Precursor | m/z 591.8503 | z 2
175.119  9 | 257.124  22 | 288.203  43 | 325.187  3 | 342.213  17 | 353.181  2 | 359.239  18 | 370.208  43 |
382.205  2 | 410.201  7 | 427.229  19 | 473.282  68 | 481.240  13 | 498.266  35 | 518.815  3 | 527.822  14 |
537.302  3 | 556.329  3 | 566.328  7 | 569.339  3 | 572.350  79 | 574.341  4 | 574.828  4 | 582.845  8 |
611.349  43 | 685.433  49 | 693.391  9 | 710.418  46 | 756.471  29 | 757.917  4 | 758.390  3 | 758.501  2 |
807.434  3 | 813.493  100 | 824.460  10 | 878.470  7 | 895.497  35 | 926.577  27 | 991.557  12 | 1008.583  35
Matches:
#1 AGQIGAIVNAIR, high
Modifications: none
Elemental formula: C51H91N17O15
Theoretical neutral mass: 1181.6881 Da
Bond coverage: 11 of 11
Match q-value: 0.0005
Observed mass: 1181.686 Da
What each peak is: y1 (175.119) | b3 (257.124) | y2 (288.203) | y3-NH3 (342.213) | b4-NH3 (353.181) | y3 (359.239) | b4 (370.208) | b5-NH3 (410.201) | b5 (427.229) | y4 (473.282) | b6-NH3 (481.240) | b6 (498.266) | y10++ (527.822) | y11++ (556.329) | y5 (572.350) | parent-H2O++ (582.845) | b7 (611.349) | y6 (685.433) | b8-NH3 (693.391) | b8 (710.418) | y7 (756.471) | b9-NH3 (807.434) | y8 (813.493) | b9 (824.460) | b10-NH3 (878.470) | b10 (895.497) | y9 (926.577) | b11-NH3 (991.557) | b11 (1008.583)

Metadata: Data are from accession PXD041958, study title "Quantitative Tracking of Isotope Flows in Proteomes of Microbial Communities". Sample conditions: organism: acid mine drainage microbial community; material: biofilm; time: time point 0; setting: laboratory bioreactor, 40 °C, aerobic. Cleaved with trypsin. Fragment spectra were generated by CID and measured on LTQ Orbitrap Velos.